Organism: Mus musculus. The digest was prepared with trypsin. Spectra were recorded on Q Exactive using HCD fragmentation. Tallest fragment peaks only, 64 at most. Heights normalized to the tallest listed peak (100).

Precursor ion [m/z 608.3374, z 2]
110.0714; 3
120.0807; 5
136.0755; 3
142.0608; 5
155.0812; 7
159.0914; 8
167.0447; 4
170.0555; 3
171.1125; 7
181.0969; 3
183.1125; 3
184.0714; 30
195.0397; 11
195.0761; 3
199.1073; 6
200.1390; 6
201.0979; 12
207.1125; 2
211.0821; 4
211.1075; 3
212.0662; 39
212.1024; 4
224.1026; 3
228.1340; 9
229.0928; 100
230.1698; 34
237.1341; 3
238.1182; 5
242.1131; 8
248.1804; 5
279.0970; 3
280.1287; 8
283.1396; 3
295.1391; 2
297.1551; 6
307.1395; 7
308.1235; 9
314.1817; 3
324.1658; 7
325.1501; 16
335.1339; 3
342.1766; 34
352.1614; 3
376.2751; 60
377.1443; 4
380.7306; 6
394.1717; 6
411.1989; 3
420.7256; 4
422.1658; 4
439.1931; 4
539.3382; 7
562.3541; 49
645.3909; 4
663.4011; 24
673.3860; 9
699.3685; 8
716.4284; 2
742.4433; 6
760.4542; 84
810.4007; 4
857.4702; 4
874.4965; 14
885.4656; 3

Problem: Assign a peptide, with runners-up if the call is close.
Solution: NNLNPTWK[TMT6plex]
ID confidence: 99%

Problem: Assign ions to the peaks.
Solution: 229.0928 b2; 760.4542 y4; 376.2751 y1; 562.3541 y2; 212.0662 b2-NH3; 342.1766 b3; 230.1698 whole tag; 663.4011 y3; 325.1501 b3-NH3; 874.4965 y5; 201.0979 a2; 228.1340 int(NL); 159.0914 imm. W; 171.1125 int(PT-CO); 324.1658 b3-H2O; 199.1073 int(PT); 200.1390 int(NL-CO); 380.7306 y4^2; 742.4433 y4-H2O; 211.0821 b2-H2O; 212.1024 int(NP); 645.3909 y3-H2O; 857.4702 y5-NH3; 439.1931 b4-NH3; 314.1817 a3; 181.0969 int(PT-H2O)

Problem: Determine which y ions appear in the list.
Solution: y1, y2, y3, y4 and y5.

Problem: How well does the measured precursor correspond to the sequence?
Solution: The calculated m/z is 608.3378, so the error is -0.7 ppm.

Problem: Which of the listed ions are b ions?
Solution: b2 and b3.